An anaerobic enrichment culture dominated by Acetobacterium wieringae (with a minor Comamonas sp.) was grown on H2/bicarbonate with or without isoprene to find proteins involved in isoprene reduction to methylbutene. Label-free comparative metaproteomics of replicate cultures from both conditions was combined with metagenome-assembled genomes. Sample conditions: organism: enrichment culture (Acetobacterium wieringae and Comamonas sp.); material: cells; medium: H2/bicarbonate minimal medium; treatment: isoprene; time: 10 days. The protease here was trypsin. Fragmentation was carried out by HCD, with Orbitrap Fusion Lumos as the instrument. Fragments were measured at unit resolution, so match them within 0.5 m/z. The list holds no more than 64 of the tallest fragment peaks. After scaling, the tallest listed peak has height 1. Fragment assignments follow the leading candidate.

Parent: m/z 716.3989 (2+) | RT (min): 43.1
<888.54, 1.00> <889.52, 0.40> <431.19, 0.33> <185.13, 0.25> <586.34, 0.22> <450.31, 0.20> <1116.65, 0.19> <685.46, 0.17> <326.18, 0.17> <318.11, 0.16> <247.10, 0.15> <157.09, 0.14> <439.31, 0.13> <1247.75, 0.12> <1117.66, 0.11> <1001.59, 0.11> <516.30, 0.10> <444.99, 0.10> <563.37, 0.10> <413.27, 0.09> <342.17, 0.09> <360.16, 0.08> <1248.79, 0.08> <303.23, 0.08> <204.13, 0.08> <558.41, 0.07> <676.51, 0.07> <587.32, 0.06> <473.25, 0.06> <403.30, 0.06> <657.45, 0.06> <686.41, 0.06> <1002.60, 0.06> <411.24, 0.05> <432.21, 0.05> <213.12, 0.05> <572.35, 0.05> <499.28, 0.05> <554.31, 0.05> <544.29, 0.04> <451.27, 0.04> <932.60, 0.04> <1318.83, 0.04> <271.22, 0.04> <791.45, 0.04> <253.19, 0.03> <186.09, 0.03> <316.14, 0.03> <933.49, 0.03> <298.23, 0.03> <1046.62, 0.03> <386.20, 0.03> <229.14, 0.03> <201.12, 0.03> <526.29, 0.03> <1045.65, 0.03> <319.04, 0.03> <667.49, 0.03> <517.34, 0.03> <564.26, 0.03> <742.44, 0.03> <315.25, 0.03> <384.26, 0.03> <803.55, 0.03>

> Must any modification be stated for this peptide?
Negative.

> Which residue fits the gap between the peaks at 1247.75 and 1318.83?
Gap: 71.08 | Match: alanine (A) | Residue mass: 71.04

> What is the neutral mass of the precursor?
Evaluating 2 × (m/z − 1.00728) gives 1430.783 Da.

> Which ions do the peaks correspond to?
157.09 → a2
185.13 → b2
204.13 → y2
298.23 → b3-H2O
303.23 → y3
316.14 → b3
403.30 → a4
413.27 → b4-H2O
431.19 → b4
444.99 → y8^2+
450.31 → y4
451.27 → y4 isotope
516.30 → a5
526.29 → b5-H2O
544.29 → b5
563.37 → y5
564.26 → y5 isotope
676.51 → y6
791.45 → y7
888.54 → y8
889.52 → y8 isotope
1001.59 → y9
1002.60 → y9 isotope
1116.65 → y10
1117.66 → y10 isotope
1247.75 → y11
1248.79 → y11 isotope
1318.83 → y12

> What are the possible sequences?
LAMDIPDIIFVGK
Probability: 0.99

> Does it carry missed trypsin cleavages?
No missed cleavages.

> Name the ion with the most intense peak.
The identity of the m/z 888.54 peak is y8: the last 8 residues (PDIIFVGK), charge 1+.